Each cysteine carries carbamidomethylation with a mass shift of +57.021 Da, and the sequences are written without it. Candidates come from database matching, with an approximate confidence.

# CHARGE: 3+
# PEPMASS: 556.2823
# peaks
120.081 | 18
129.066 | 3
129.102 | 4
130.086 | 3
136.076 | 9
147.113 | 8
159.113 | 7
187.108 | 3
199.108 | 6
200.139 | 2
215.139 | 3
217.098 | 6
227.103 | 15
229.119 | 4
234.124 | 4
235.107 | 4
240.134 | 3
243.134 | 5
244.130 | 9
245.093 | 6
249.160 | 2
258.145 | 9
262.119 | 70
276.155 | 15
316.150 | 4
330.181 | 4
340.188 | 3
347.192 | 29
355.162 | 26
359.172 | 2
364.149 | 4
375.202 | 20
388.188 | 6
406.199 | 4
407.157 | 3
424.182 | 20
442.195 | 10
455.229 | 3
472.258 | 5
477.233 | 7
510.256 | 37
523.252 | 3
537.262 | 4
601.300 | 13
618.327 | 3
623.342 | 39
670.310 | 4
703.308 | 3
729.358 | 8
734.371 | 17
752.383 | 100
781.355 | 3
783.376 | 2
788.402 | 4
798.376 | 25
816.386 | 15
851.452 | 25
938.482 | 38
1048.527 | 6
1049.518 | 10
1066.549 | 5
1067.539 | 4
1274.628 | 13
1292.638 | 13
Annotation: F immonium (120.081); y1-H2O (129.102); y1-NH3 (130.086); Y immonium (136.076); y1 (147.113); internal-SV-CO (159.113); internal-SV (187.108); internal-PE-CO (199.108); internal-EL-CO (215.139); internal-PE (227.103); internal-VE (229.119); a2 (234.124); internal-YA (235.107); internal-EL (243.134); b2-NH3 (245.093); y2-H2O (258.145); b2 (262.119); y2 (276.155); internal-SVE (316.150); internal-IPE (340.188); y3 (347.192); internal-PEQ (355.162); internal-YAE (364.149); b3 (375.202); internal-ELY-H2O (388.188); internal-ELY (406.199); internal-PEQS (442.195); b4-NH3 (455.229); b4 (472.258); internal-ELYA (477.233); y4 (510.256); b5 (601.300); y5 (623.342); b6 (729.358); y6-H2O (734.371); y6 (752.383); b7-H2O (798.376); b7 (816.386); y7 (851.452); y8 (938.482); y9-H2O (1048.527); y9-NH3 (1049.518); y9 (1066.549); y11-H2O (1274.628); y11 (1292.638)
Sequences that fit:
#1 FNIPEQSVELYAEK (very high, 99%)
Modified residues: none; Formula: C76H115N17O25; Precursor error: +0.0 ppm; Intensity explained: 89%; Backbone bonds with an ion: 12 of 13; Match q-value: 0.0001

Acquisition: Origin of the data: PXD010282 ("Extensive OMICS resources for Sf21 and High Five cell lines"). The study's record names Spodoptera frugiperda and Trichoplusia ni. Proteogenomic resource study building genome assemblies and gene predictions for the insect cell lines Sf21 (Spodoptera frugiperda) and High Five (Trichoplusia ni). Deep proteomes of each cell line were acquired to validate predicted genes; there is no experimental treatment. Sample conditions: strain: High Five; material: cells; extract: tryptic peptides, high pH reversed-phase prefractionated; method: MaxQuant Andromeda peak list, HCD FTMS. The peptides come from proteins digested with trypsin. Processing: isotope clusters collapsed and converted to charge 1; other peaks left as measured.